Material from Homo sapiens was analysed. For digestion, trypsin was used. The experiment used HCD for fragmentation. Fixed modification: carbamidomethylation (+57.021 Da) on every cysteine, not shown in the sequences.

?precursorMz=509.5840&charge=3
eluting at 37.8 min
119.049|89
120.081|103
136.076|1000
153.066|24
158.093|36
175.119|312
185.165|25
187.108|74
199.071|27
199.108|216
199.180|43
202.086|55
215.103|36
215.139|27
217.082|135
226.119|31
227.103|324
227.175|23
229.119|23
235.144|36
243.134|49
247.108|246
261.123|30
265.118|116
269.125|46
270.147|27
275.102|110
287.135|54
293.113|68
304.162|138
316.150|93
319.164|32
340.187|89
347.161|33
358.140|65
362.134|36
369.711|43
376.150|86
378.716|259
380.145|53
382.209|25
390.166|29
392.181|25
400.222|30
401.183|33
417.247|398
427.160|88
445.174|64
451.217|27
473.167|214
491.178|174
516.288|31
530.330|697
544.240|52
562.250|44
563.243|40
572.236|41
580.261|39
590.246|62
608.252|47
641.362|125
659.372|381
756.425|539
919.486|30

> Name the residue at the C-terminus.
That is arginine (R).

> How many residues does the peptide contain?
12 residues in total.

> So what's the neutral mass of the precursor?
M = (m/z − 1.00728) × 3 = 1525.730 Da.

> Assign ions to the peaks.
175.119 y1
304.162 y2
417.247 y3
530.330 y4
659.372 y5
756.425 y6
378.716 y6²⁺
919.486 y7
293.113 b2
608.252 b5
158.093 y1-NH3
287.135 y2-NH3
400.222 y3-NH3
641.362 y5-H2O
369.711 y6-H2O²⁺
275.102 b2-H2O
376.150 b3-H2O
491.178 b4-H2O
590.246 b5-H2O
265.118 a2
580.261 a5
187.108 int. DV-CO
199.071 int. TD-H2O
199.108 int. PE-CO
199.180 int. II-CO
215.103 int. DV
215.139 int. EI-CO
217.082 int. TD
227.103 int. PE
227.175 int. II
243.134 int. EI
261.123 int. YP
316.150 int. TDV
340.187 int. PEI
362.134 int. YTD-H2O
380.145 int. YTD
390.166 int. YPE
136.076 imm Y

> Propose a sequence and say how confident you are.
#1 EYTDVYPEIIER	secure

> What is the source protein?
Melanoma-associated antigen D1 (MAGED1, Q9Y5V3), residues 504 to 515 (other genes whose proteins hold it: 1).

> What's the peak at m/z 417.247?
Ion: y3. m/z: 417.247. Corresponds to the last 3 residues (IER), charge 1+.

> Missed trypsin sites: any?
No missed cleavages.

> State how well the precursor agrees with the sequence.
With a calculated m/z of 509.5840, the error comes to +0.1 ppm.